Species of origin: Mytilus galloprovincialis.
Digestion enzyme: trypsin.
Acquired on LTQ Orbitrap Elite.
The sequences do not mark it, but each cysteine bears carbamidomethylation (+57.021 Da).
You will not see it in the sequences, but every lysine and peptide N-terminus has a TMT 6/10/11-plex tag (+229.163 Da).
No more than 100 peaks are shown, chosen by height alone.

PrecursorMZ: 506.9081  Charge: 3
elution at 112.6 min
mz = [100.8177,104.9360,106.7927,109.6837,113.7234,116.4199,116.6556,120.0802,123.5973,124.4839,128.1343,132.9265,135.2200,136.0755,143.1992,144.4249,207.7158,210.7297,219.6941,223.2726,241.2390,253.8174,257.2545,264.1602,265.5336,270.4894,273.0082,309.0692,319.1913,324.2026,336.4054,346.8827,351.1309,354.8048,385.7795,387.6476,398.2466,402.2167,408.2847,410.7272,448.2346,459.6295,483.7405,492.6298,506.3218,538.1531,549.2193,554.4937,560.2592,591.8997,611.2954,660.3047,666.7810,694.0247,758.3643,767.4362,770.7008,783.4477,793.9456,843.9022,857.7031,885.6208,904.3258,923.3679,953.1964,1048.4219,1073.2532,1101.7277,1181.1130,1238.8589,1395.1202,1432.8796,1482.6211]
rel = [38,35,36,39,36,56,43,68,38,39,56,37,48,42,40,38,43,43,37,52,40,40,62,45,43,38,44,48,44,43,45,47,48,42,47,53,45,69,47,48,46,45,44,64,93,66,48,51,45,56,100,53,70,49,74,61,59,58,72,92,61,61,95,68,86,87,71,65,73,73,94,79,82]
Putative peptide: GDEETFYLCR
Match probability: 0.90
PTMs: only the fixed ones; Precursor mass error: +0.1 ppm; Backbone bonds with an ion: 5 of 9; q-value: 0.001; Species: Mytilus galloprovincialis; Measured neutral mass: 1517.702 Da; Order taken from the database: G1-D2, L8-R10
Fragment annotation:
- 120.08: Imm-F
- 128.13: tag reporter
- 136.08: Imm-Y
- 402.22: b2
- 448.23: y3
- 611.30: y4
- 660.30: b4
- 758.36: y5